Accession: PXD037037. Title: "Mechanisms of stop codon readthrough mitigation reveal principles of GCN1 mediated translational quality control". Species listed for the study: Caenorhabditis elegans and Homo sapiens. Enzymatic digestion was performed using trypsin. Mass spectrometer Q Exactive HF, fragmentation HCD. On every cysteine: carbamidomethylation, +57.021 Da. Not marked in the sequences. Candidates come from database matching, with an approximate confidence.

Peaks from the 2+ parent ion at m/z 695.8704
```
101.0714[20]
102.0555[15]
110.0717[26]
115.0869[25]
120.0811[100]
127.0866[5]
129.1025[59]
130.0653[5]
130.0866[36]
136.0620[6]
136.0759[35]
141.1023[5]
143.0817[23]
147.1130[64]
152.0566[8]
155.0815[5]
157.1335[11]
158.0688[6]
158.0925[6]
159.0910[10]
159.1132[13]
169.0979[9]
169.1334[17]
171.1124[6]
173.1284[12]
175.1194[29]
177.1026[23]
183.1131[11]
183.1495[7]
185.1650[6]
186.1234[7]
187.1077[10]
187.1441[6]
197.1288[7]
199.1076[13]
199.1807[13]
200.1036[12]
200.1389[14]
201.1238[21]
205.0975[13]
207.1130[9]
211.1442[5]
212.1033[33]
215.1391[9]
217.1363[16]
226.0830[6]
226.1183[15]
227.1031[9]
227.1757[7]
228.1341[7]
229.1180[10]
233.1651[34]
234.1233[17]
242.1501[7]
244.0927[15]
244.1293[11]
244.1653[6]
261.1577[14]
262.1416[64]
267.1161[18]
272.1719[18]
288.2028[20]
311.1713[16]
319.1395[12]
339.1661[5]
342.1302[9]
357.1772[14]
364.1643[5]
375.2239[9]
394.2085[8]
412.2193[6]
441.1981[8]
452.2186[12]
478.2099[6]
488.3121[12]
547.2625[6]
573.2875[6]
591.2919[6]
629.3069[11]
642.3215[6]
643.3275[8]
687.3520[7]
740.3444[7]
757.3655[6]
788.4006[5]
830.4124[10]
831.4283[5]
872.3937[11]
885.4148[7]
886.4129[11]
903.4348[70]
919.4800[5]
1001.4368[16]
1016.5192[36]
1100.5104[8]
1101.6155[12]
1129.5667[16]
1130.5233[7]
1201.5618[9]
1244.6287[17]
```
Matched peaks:
y1	147.1130
y2	262.1416
y3	375.2239
y4	488.3121
b4	547.2625
b6	788.4006
b7	903.4348
b7++	452.2186
b8	1016.5192
b10	1244.6287
y1-H2O	129.1025
y1-NH3	130.0866
y2-H2O	244.1293
b5-NH3	643.3275
b7-H2O	885.4148
b7-NH3	886.4129
a2	234.1233
precursor-NH3++	687.3520
LQD internal	357.1772
imm Q	101.0714
imm E	102.0555
imm F	120.0811
Best candidate: NFERLQDLIDK
Conf.: very high, 98%
PTMs: none
Intensity explained: 40%
Bonds covered: 6 of 10
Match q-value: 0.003
Species: Caenorhabditis elegans
Stretches of unproven order: N1-R4, L5-Q6